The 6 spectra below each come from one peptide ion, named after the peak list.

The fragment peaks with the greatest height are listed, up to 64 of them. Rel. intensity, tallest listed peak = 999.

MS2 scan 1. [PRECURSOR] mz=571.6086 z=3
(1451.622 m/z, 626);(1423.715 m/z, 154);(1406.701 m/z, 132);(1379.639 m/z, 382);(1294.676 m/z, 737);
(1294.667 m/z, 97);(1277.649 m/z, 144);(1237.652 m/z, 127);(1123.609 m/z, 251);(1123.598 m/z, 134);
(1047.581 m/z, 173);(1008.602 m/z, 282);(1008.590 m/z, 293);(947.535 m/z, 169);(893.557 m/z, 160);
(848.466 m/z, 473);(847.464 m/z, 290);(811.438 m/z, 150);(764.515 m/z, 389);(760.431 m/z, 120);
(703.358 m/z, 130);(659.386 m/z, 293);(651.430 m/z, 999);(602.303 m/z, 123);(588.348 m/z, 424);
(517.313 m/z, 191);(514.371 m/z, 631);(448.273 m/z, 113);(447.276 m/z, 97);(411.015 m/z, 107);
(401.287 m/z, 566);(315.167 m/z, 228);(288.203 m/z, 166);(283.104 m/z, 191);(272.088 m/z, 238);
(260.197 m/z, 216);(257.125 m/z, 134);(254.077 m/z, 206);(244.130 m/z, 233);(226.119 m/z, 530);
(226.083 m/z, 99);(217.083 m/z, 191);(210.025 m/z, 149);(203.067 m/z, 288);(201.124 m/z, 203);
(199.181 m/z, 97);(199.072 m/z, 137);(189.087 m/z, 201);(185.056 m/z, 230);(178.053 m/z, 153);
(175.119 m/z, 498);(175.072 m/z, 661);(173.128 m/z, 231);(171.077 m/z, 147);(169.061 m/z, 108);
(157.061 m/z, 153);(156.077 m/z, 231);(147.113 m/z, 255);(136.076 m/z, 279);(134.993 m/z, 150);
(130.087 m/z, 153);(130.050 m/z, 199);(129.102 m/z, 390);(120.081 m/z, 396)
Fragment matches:
- y1, 175.12
- y2, 288.20
- y3, 401.29
- y4, 514.37
- y5, 651.43
- y6, 764.52
- y7, 893.56
- y8, 1008.59
- y9, 1123.61
- y10, 1237.65
- y11, 1294.68
- y12, 1423.72
- b2, 203.07
- y11-NH3, 1277.65
- y12-NH3, 1406.70
- y12-H2O++, 703.36
- b2-H2O, 185.06
- b3-H2O, 272.09
- a2, 175.07
- int(SE-CO), 189.09
- int(SE-H2O), 199.07
- int(SE), 217.08
Proposed sequence: DSSEGNDDELHILLR
Confidence: confident
Lower-ranked matches: none close
Theoretical neutral mass: 1711.8013 Da

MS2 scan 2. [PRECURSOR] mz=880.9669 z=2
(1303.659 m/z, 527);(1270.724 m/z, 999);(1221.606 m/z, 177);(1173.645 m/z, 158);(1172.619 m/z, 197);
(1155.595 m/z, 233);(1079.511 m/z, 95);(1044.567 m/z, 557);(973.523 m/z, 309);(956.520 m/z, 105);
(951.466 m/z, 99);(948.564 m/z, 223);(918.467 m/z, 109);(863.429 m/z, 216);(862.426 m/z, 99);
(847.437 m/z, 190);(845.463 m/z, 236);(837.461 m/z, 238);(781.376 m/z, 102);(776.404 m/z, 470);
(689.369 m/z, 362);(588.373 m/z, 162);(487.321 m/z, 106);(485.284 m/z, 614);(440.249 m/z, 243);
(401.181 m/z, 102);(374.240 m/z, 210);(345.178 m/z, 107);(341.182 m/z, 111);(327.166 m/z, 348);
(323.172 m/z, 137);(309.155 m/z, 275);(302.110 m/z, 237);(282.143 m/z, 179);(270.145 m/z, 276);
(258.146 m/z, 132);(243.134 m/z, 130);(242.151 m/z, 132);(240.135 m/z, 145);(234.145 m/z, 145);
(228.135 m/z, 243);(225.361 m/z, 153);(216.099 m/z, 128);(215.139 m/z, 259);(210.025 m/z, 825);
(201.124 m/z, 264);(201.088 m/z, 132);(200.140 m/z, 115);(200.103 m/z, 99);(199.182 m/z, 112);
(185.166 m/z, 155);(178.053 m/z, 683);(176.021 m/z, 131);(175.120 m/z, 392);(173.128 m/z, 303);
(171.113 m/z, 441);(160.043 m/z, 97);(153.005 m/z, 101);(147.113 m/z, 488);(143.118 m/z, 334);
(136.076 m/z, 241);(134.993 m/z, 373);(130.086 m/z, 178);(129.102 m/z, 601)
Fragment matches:
- y1, 147.11
- y3, 374.24
- y4, 487.32
- y5, 588.37
- y7, 845.46
- y8, 973.52
- y9, 1044.57
- y10, 1172.62
- y11, 1303.66
- b2, 171.11
- b3, 258.15
- b4, 345.18
- y1-H2O, 129.10
- y1-NH3, 130.09
- y8-NH3, 956.52
- y10-NH3, 1155.60
- b3-H2O, 240.14
- b4-H2O, 327.17
- b5-H2O, 440.25
- a2, 143.12
Proposed sequence: AVSSIMQAQEQTLNLK
Confidence: confident
Lower-ranked matches: none close
Theoretical neutral mass: 1759.9138 Da

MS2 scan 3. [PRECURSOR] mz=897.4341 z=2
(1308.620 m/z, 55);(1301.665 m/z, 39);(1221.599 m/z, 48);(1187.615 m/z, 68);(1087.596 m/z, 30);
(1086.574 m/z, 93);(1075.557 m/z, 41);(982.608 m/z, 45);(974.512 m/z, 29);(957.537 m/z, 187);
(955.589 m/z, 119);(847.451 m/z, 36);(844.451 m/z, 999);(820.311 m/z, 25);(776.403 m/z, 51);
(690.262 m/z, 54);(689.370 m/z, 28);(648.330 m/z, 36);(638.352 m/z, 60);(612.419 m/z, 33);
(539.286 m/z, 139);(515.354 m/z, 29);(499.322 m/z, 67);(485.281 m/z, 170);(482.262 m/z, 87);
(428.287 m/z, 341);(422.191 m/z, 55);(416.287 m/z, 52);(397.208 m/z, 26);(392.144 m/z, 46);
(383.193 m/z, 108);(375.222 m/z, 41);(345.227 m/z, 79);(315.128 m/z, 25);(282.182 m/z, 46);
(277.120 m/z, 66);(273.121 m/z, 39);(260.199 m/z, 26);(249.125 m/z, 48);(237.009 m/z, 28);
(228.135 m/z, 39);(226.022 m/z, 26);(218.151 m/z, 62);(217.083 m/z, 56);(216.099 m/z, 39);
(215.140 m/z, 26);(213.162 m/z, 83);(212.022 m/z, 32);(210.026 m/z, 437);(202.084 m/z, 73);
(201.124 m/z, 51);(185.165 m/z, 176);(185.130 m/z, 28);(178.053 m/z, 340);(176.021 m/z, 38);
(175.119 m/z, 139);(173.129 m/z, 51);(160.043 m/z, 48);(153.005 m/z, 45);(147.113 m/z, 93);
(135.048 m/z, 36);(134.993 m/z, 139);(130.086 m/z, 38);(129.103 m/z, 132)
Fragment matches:
- y1, 175.12
- y3, 345.23
- y6, 648.33
- y8, 844.45
- y9, 957.54
- y10, 1086.57
- y11, 1187.62
- y12, 1301.67
- b2, 277.12
- b3, 392.14
- b6-H2O, 690.26
- b7-NH3, 820.31
- a2, 249.13
Proposed sequence: FEDTNTEIPVSTDAVR
Confidence: confident
Lower-ranked matches: none close
Theoretical neutral mass: 1792.8479 Da

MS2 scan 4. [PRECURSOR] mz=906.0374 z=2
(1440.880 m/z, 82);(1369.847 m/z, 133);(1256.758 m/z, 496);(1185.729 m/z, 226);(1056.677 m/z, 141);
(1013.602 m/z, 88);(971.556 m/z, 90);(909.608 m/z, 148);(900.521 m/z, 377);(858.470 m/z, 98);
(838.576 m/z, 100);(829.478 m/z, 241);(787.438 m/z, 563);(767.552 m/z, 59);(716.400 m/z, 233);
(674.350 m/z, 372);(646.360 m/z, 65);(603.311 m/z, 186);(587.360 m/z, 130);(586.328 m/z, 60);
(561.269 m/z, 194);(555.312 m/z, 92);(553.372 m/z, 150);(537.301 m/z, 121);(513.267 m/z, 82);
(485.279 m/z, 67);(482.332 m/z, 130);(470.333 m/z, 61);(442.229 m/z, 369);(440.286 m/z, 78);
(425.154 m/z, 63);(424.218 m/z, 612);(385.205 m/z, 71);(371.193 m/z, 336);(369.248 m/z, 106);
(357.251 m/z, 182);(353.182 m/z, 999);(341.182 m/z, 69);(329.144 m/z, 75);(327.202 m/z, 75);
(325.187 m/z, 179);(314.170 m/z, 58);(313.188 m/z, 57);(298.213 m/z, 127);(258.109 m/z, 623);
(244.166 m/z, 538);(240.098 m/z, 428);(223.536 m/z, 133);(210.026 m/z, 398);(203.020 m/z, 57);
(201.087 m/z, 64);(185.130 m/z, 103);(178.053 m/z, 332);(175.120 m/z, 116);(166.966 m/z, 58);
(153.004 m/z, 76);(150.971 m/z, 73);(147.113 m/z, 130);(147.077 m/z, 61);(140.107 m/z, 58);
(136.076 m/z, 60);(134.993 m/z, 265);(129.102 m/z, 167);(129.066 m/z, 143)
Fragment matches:
- y1, 147.11
- y2, 244.17
- y3, 357.25
- y4, 470.33
- y7, 767.55
- y8, 838.58
- y9, 909.61
- y10, 1056.68
- y11, 1185.73
- y12, 1256.76
- y13, 1369.85
- y14, 1440.88
- b2, 258.11
- b3, 371.19
- b4, 442.23
- b5, 555.31
- y1-H2O, 129.10
- b2-H2O, 240.10
- b3-H2O, 353.18
- b4-H2O, 424.22
- b5-H2O, 537.30
- int(LA), 185.13
- int(AE), 201.09
- int(LAI), 298.21
- int(QLA), 313.19
- int(IAE), 314.17
- int(AAAL), 327.20
- int(LAIA), 369.25
- int(AIAE), 385.21
Proposed sequence: EQLAIAEFAAALLIIPK
Confidence: confident
Lower-ranked matches: none close
Theoretical neutral mass: 1810.0604 Da

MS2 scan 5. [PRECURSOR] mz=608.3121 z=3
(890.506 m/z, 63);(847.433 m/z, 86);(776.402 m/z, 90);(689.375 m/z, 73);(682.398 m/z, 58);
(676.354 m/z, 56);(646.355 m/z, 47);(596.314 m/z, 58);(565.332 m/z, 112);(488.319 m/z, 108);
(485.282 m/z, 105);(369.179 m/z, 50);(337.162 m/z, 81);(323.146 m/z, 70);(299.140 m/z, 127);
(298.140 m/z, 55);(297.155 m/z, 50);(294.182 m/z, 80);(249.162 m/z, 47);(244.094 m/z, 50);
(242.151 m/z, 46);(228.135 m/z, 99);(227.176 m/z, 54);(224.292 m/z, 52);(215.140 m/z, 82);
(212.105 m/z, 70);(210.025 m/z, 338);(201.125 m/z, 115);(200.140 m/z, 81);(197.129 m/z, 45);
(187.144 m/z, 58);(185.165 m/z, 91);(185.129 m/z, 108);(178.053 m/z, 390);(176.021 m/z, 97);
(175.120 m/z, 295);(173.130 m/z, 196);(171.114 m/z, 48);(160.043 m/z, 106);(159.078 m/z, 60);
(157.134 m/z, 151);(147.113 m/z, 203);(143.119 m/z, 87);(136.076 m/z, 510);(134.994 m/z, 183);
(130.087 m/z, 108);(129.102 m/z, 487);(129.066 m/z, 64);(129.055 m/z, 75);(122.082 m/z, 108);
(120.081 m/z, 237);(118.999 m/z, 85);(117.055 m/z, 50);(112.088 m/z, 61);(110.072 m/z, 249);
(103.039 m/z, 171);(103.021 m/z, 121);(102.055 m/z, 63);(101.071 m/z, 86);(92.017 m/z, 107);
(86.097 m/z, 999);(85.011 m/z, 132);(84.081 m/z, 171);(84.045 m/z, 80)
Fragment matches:
- y1, 175.12
- y4, 488.32
- y6, 682.40
- y11++, 596.31
- b2, 129.07
- b3, 242.15
- a2, 101.07
- imm(E-H2O), 84.05
- imm(L/I), 86.10
- imm(E), 102.06
- imm(H), 110.07
- imm(R-NH3), 112.09
- imm(F), 120.08
Proposed sequence: AGINFEHTGVDGHTVLR
Confidence: fairly confident
Lower-ranked matches: none close
Theoretical neutral mass: 1821.9122 Da

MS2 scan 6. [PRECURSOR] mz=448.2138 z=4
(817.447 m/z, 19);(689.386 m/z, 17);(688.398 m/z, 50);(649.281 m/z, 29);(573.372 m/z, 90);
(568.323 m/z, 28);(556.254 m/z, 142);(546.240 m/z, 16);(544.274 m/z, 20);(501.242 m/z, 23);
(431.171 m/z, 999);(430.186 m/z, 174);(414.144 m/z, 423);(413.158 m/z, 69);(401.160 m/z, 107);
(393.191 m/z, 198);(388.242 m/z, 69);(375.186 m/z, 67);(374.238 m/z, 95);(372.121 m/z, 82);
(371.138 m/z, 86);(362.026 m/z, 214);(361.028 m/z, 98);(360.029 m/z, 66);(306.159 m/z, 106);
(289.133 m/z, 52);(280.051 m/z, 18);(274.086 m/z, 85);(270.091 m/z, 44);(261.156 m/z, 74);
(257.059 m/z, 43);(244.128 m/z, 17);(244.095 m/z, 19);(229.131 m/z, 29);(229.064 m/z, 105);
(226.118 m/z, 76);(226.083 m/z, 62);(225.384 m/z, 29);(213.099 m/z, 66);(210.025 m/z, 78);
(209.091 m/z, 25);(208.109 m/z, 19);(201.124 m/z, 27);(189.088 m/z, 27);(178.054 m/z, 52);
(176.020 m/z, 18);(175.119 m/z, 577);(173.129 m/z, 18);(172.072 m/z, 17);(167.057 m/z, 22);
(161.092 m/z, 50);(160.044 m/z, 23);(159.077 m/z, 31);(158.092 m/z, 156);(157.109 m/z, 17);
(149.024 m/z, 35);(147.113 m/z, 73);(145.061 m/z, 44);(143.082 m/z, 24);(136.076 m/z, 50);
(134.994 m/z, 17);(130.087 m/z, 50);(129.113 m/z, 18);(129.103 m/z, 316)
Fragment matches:
- y1, 147.11
- y2, 261.16
- y3, 374.24
- y5, 573.37
- y6, 688.40
- y7, 817.45
- b2, 145.06
- b5, 501.24
- b8++, 430.19
- y1-H2O, 129.10
- y1-NH3, 130.09
- y2-NH3, 244.13
Proposed sequence: SGNKNEDNNEDAKLNK
Confidence: fairly confident
Lower-ranked matches: none close
Theoretical neutral mass: 1788.8238 Da

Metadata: Species listed for the study: Chlamydomonas reinhardtii and Saccharomyces cerevisiae. The study asks how the ER membrane protein Ema19 affects the fate of mitochondrial precursor proteins that fail to be imported in yeast. Enzyme used for proteolysis: trypsin. Recorded on Q Exactive HF. Charge deconvolution was applied to those fragments whose charge was readable.